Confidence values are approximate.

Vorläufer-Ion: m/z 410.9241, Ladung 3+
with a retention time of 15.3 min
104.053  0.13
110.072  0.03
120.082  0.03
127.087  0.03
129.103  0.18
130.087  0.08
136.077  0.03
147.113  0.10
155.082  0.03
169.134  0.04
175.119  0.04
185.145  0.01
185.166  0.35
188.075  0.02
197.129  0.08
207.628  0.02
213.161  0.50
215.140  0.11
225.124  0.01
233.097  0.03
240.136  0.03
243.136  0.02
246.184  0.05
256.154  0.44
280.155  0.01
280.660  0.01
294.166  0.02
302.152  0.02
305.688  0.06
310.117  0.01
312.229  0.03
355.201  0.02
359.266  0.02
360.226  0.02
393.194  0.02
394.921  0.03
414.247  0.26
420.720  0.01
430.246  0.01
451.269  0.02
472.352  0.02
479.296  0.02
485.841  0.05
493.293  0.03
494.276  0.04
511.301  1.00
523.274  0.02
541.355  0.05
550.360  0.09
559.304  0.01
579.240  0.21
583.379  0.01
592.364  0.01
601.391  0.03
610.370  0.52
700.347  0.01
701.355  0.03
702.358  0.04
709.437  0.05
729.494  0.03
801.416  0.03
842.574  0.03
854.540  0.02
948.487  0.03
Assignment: MEKIKEIIVK
Chance of being right: 0.90
Mods: none | Formula: C56H103N13O15S | Calculated mass: 1229.7417 Da | Intensity explained: 17% | Bond coverage: 9 of 9 | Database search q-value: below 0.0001 | Species: Methanococcus maripaludis | Measured neutral mass: 1229.750 Da
Assigned peaks:
  104.053 M immonium
  129.103 y1-H2O
  130.087 y1-NH3
  147.113 y1
  233.097 a2
  246.184 y2
  359.266 y3
  472.352 y4
  485.841 y8++
  493.293 b8++
  541.355 y9-H2O++
  550.360 y9++
  583.379 y5-H2O
  601.391 y5
  729.494 y6
  842.574 y7
Probably mixed in: LVVPPAAR [z=2] - y1 175.119, b2 213.161, b3 312.229, y4 414.247, y5 511.301, y6 610.370, y7 709.437

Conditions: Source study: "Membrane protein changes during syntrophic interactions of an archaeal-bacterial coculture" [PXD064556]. Organisms in this study: Nitratidesulfovibrio vulgaris str. Hildenborough and Methanococcus maripaludis S2. The protease here was trypsin. Spectra were acquired by HCD fragmentation; the instrument was Orbitrap Exploris 480.